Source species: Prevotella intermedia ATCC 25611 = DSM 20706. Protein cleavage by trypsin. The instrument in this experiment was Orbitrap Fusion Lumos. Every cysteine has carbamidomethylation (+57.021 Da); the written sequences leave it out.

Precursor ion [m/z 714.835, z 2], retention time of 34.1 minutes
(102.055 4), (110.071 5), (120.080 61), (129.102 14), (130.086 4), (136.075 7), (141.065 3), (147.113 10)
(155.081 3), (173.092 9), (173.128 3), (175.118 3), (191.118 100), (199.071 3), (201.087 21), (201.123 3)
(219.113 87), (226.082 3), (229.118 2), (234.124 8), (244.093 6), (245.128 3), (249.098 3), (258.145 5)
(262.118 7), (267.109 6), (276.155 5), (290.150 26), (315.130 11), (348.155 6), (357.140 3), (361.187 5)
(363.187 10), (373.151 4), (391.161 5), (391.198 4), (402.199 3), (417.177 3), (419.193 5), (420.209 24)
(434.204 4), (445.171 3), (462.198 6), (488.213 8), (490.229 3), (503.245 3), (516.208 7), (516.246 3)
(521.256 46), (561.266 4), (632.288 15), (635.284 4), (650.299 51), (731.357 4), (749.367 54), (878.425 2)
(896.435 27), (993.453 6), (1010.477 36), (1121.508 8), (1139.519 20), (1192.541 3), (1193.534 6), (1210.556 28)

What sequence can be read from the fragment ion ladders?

The precursor at m/z 714.835 with charge 2+ has a neutral mass of 1427.655 Da.

y series, read from the C-terminus, beginning at water plus a proton (19.018):
y1 147.113: +128.095 = K
y2 276.155: +129.042 = E
y3 363.187: +87.032 = S
y4 420.209: +57.022 = G
y5 521.256: +101.047 = T
y6 650.299: +129.043 = E
y7 749.367: +99.068 = V
y8 896.435: +147.068 = F
y9 1010.477: +114.042 = N
y10 1139.519: +129.042 = E
y11 1210.556: +71.037 = A
How far from the last y ion to MH+? 218.11 = a gap, perhaps A + F

Take a proton (1.007) as the start and read the b series from the N-terminus:
b2 219.113: +218.106 = a gap, perhaps A + F
b3 290.150: +71.037 = A
b4 419.193: +129.043 = E

What the steps support is <218.106>AENFVETGSEK; they leave the rest open.

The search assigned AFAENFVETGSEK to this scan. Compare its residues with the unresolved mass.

218.106 Da is AF, whose residues add up to 218.106.
The peptide's calculated mass is 1427.657 Da.

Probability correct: 0.99
Assignments:
102.055: Imm-E
120.080: Imm-F
129.102: y1-H2O+
130.086: y1-NH3+
147.113: y1+
173.092: int AE-CO
191.118: a2+
201.087: int AE
201.123: int VE-CO
219.113: b2+
226.082: int EN-H2O
229.118: int VE
234.124: int NF-CO
244.093: int EN
258.145: y2-H2O+
262.118: int NF
276.155: y2+
290.150: b3+
315.130: int AEN
348.155: int FAE
361.187: int NFV
363.187: y3+
373.151: int ENF-H2O
391.161: int ENF
391.198: a4+
402.199: y4-H2O+
419.193: b4+
420.209: y4+
462.198: int FAEN
490.229: int ENFV
503.245: y5-H2O+
516.208: b5-NH3+
521.256: y5+
632.288: y6-H2O+
650.299: y6+
731.357: y7-H2O+
749.367: y7+
878.425: y8-H2O+
896.435: y8+
993.453: y9-NH3+
1010.477: y9+
1121.508: y10-H2O+
1139.519: y10+
1192.541: y11-H2O+
1193.534: y11-NH3+
1210.556: y11+